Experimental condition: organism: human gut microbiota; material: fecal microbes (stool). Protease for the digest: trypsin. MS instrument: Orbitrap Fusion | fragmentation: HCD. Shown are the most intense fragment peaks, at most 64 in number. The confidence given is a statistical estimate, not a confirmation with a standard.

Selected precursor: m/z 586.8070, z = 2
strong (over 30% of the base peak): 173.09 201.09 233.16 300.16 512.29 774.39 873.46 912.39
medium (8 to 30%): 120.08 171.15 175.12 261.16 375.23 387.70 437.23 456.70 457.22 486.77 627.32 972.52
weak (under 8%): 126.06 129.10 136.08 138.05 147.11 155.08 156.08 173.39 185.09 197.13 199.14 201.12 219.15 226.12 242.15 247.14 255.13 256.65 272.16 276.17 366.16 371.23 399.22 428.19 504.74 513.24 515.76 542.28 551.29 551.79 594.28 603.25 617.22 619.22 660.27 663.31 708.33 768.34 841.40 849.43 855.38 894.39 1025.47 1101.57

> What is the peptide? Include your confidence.
AEVVFDHVTR
Match confidence: 99%

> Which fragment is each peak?
y1 (175.12), y2 (276.17), y3 (375.23), y4 (512.29), y5 (627.32), y6 (774.39), y6++ (387.70), y7 (873.46), y7++ (437.23), y8 (972.52), y8++ (486.77), y9 (1101.57), y9++ (551.29), b2 (201.09), b3 (300.16), b4 (399.22), y9-H2O++ (542.28), a2 (173.09), a3 (272.16), a4 (371.23), int. VV-CO (171.15), int. VV (199.14), int. VT (201.12), int. VF-CO (219.15), int. VF (247.14), imm. F (120.08), y9++ isotope (551.79)

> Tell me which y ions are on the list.
y1, y2, y3, y4, y5, y6, y7, y8 and y9.

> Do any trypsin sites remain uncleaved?
Zero missed sites.

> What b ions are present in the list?
b2, b3 and b4.